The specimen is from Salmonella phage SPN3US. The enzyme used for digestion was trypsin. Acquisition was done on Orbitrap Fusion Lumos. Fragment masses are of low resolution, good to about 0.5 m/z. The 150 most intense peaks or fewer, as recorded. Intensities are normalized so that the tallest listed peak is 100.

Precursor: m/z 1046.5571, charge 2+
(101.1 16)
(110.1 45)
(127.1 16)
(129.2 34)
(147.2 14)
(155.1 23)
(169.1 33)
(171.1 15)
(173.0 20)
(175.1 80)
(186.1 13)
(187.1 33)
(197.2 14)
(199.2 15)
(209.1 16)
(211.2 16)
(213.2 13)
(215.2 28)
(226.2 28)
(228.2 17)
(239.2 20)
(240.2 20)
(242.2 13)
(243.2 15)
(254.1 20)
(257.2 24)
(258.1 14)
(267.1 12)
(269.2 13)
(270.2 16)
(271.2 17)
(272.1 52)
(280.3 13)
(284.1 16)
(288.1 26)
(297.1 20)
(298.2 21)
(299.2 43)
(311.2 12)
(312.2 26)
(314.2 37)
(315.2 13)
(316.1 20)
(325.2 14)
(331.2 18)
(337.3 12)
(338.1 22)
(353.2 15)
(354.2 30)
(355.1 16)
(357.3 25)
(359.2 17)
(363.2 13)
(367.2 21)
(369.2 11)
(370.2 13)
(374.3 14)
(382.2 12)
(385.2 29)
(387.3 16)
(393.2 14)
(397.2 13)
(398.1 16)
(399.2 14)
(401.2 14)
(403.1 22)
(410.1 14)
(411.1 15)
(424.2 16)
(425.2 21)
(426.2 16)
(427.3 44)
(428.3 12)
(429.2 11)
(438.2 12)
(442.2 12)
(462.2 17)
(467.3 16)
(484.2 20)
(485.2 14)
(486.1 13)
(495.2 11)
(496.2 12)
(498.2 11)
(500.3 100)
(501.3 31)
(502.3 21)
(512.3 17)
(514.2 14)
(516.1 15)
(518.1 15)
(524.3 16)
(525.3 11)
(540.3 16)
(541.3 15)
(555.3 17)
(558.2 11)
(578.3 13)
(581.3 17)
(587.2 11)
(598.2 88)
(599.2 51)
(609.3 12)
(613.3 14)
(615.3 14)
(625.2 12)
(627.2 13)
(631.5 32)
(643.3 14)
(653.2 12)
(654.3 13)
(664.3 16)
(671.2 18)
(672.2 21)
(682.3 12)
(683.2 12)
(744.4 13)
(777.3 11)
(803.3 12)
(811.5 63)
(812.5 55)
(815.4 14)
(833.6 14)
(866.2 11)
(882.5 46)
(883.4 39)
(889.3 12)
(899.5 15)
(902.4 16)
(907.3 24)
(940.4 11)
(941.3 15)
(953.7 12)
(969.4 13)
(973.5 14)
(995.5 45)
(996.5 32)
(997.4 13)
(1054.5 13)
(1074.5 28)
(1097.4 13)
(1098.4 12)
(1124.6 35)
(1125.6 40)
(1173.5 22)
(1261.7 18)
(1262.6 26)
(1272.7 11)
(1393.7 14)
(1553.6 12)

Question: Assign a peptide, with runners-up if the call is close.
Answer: LGQQIC(cam)MHELAPVDLVIR
Probability correct: 99%

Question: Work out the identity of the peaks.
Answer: 110.1 is immonium H, 171.1 is b2, 175.1 is y1, 271.2 is a3 or y2-NH3, 288.1 is y2, 299.2 is b3, 369.2 is y3-H2O, 370.2 is y3-NH3, 387.3 is y3, 410.1 is b4-NH3, 427.3 is b4, 428.3 is b4+i, 500.3 is y4, 501.3 is y4+i, 512.3 is a5, 540.3 is b5, 615.3 is y5, 631.5 is y11²⁺, 682.3 is b6-H2O, 683.2 is b6-NH3, 811.5 is y7, 833.6 is y14²⁺, 882.5 is y8, 940.4 is a8, 995.5 is y9, 996.5 is y9+i, 1097.4 is b9, 1124.6 is y10, 1261.7 is y11

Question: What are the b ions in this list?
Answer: b2, b3, b4, b5 and b9.

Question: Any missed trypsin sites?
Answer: No, none.

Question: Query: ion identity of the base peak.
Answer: m/z 500.3 is assigned as y4, that is, the last 4 residues (LVIR), charge 1+.